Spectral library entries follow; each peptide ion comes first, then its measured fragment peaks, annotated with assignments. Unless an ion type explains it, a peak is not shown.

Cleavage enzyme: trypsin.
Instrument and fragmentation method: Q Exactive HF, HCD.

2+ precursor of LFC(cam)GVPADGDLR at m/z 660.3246
120.081 23 imm(F)
133.043 19 imm(C(cam))
158.092 1 y1-17
169.097 1 int. PA
175.119 7 y1
190.064 1 int. C(cam)G-28
218.059 20 int. C(cam)G
233.165 27 a2
261.159 11 b2
271.177 2 y2-17
280.111 1 int. FC(cam)-28
288.203 40 y2
308.106 5 int. FC(cam)
317.128 27 int. C(cam)GV
365.127 8 int. FC(cam)G
372.187 6 y7(2+)
421.190 5 b3
450.216 2 a4
456.173 3 int. PADGD
460.251 17 y4
464.196 4 int. FC(cam)GV
478.213 4 b4
575.280 2 y5
646.318 2 y6
725.355 1 y7-18
726.340 3 y7-17
743.368 100 y7
824.430 1 y8-18
842.440 3 y8
899.457 19 y9
1059.490 21 y10
P(correct): 0.99

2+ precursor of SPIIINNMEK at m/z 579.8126
102.055 30 imm(E)
104.054 5 imm(M)
129.103 16 y1-18
130.086 13 y1-17
147.113 18 y1
157.097 100 a2
183.149 40 int. PI-28
185.092 94 b2
200.140 6 int. IN-28
211.144 31 int. PI
228.135 7 int. IN
229.093 12 int. NN
276.157 12 y2
280.165 10 b3-18
298.177 64 b3
324.229 10 int. PII
341.218 8 int. IIN
342.178 11 int. INN
360.133 9 int. NNM
383.266 9 a4
407.196 9 y3
411.262 14 b4
521.239 17 y4
536.295 11 y9(2+)
618.251 7 y5-17
635.281 38 y5
731.335 8 y6-17
748.365 69 y6
861.448 96 y7
974.537 42 y8
P(correct): 0.99

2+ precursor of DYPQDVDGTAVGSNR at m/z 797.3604
101.072 7 imm(Q)
136.076 12 imm(Y)
175.119 10 y1
198.124 17 int. PQ-28
226.118 94 int. PQ
244.093 9 int. QD
251.103 50 a2
289.161 8 y2
341.145 80 int. PQD
376.195 7 y3
433.218 46 y4
440.216 20 int. PQDV
532.284 13 y5
555.242 16 int. PQDVD
600.785 15 y12-18(2+)
603.321 22 y6
649.309 11 y13-18(2+)
649.803 24 y13-17(2+)
658.315 100 y13(2+)
704.367 12 y7
761.389 69 y8
876.416 100 y9
975.483 32 y10
1090.513 83 y11
1218.562 27 y12
P(correct): 0.99